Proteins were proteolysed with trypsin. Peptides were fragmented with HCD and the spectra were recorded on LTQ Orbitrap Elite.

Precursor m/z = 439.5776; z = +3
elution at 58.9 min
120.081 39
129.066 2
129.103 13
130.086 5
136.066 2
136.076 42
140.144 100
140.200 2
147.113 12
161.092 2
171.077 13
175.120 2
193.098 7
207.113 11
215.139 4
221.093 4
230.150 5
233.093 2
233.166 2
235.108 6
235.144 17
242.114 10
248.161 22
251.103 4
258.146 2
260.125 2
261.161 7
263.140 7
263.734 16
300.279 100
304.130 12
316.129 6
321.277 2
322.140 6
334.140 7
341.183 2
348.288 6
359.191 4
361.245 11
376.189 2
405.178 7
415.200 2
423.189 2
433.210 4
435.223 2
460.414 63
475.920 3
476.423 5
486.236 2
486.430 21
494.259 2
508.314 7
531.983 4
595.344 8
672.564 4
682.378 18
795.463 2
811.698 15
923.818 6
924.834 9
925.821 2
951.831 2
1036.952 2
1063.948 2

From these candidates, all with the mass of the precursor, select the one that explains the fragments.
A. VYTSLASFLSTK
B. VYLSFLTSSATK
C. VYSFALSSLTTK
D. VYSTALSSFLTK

Choose D, VYSTALSSFLTK. How many b and y ions does each candidate match? 5 for A, 3 for B, 3 for C and 8 for D.

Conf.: 0.99
Ion assignments: 136.076 imm(Y) | 120.081 imm(F) | 248.161 y2 | 682.378 y6 | 235.144 a2 | 129.103 y1-18 | 147.113 y1 | 304.130 int. SSF-18 | 361.245 y3 | 242.114 int. STA-18 | 595.344 y5 | 508.314 y4 | 263.140 b2 | 322.140 int. SSF | 130.086 y1-17 | 230.150 y2-18 | 359.191 int. ALSS | 433.210 b4-18 | 423.189 int. YSTA | 435.223 int. LSSF | 795.463 y7 | 260.125 int. STA